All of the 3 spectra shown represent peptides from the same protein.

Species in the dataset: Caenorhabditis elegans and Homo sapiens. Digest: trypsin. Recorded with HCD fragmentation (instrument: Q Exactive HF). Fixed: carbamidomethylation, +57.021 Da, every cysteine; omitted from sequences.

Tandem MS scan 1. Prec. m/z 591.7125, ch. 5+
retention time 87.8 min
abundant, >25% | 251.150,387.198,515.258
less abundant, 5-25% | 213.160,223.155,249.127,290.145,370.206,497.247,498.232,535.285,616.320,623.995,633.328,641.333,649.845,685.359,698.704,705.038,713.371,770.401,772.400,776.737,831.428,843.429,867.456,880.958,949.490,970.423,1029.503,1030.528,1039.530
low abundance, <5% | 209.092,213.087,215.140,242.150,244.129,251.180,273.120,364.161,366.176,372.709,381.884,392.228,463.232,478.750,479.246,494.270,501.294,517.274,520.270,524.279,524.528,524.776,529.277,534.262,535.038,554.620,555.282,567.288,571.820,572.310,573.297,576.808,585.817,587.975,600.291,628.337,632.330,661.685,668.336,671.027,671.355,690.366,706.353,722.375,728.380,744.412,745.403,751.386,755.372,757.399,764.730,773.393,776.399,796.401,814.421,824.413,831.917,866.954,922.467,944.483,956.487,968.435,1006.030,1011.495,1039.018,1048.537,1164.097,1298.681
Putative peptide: HLHIDKPDTLQPEHVHITASGLQPDR
Probability correct: 99%
Other candidates: -
Matched peaks: 213.087: int. PD, 215.140: int. TL, 223.155: a2, 242.150: b4-H2O²⁺, 244.129: int. DK, 249.127: y4-H2O²⁺, 251.150: b2, 273.120: y2-NH3, 290.145: y2, 364.161: int. PEH, 366.176: int. HID, 372.709: b6²⁺, 387.198: y3, 463.232: int. PEHV, 478.750: b8²⁺, 494.270: int. HIDK, 497.247: y4-H2O, 498.232: y4-NH3, 501.294: b4, 515.258: y4, 520.270: b9-H2O²⁺, 529.277: b9²⁺, 554.620: b14³⁺, 576.808: b10-H2O²⁺, 585.817: b10²⁺, 600.291: int. PEHVH, 616.320: b5, 628.337: y5, 633.328: b16³⁺, 641.333: b11-NH3²⁺, 649.845: b11²⁺, 668.336: y6-NH3, 671.027: b17³⁺, 671.355: b17³⁺ isotope, 685.359: y6, 713.371: int. PEHVHI, 728.380: b19³⁺, 744.412: b6, 755.372: y7-NH3, 757.399: b20³⁺, 772.400: y7, 776.399: b21³⁺, 776.737: b21³⁺ isotope, 831.428: b14²⁺, 843.429: y8, 880.958: b15²⁺, 944.483: y9, 949.490: b16²⁺, 956.487: b8, 1006.030: b17²⁺, 1039.530: b9-H2O, 1048.537: y19-H2O²⁺, 1164.097: b21²⁺, 1298.681: b11

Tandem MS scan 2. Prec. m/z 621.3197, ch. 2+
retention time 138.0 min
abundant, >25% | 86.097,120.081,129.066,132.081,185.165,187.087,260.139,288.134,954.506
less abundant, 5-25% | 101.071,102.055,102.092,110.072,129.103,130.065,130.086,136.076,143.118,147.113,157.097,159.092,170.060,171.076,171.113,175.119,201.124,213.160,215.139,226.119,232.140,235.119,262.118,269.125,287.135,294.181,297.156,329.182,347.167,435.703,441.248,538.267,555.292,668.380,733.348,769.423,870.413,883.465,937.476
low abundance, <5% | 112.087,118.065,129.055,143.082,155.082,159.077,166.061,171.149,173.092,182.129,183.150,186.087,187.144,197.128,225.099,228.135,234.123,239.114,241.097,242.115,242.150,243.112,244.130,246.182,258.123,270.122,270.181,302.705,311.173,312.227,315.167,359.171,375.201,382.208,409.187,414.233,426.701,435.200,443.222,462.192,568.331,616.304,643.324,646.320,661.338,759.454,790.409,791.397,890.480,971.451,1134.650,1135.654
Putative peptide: TWANTINFFK
Probability correct: 99%
Other candidates: -
Matched peaks: 86.097: immonium L/I, 120.081: immonium F, 129.103: y1-H2O, 130.086: y1-NH3, 147.113: y1, 159.092: immonium W, 186.087: int. AN, 187.144: int. TI-CO, 197.128: int. TI-H2O, 215.139: int. TI, 228.135: int. IN, 234.123: int. NF-CO, 258.123: int. WA, 260.139: a2, 262.118: int. NF, 269.125: int. ANT-H2O, 270.122: b2-H2O, 287.135: int. ANT, 288.134: b2, 294.181: y2, 311.173: int. NTI-H2O, 329.182: int. NTI, 359.171: b3, 375.201: int. INF, 409.187: int. NFF, 441.248: y3, 443.222: int. NTIN, 538.267: y4-NH3, 555.292: y4, 668.380: y5, 769.423: y6, 883.465: y7, 937.476: y8-NH3, 954.506: y8

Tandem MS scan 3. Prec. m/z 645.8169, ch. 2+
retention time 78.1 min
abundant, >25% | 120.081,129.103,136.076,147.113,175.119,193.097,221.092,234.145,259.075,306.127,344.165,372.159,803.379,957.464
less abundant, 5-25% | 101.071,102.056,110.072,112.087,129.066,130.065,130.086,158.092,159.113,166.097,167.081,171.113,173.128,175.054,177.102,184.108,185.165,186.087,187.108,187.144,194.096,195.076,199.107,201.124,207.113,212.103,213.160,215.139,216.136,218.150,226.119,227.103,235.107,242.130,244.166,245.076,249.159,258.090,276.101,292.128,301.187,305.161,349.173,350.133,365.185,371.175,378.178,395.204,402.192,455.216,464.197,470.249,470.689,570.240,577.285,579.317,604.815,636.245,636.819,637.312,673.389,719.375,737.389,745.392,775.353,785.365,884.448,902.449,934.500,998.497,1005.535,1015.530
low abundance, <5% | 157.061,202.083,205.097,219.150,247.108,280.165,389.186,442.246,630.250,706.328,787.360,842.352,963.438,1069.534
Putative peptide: QM[Oxidation]IVPELDDSK
Probability correct: 99%
Other candidates: -
Matched peaks: 101.071: a1, 102.056: immonium E, 129.103: y1-H2O, 130.086: y1-NH3, 147.113: y1, 212.103: b2-CH4SO, 216.136: y2-H2O, 234.145: y2, 258.090: b2-H2O, 259.075: b2-NH3, 276.101: b2, 349.173: y3, 371.175: b3-H2O, 372.159: b3-NH3, 389.186: b3, 402.192: y7²⁺, 455.216: int. PELD, 464.197: y4, 470.249: b4-H2O, 570.240: int. PELDD, 577.285: y5, 636.819: precursor-H2O²⁺, 706.328: y6, 785.365: y7-H2O, 803.379: y7, 902.449: y8, 998.497: y9-NH3, 1015.530: y9

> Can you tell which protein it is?
BAAT/acyl-CoA thioester hydrolase protein (C31H5.6, B3WFZ3, Caenorhabditis elegans).

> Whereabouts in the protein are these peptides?
HLHIDKPDTLQPEHVHITASGLQPDR (3-28), QMIVPELDDSK (266-276), TWANTINFFK (392-401).

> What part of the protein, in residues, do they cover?
Sequence coverage is 11% (47 of 432 residues).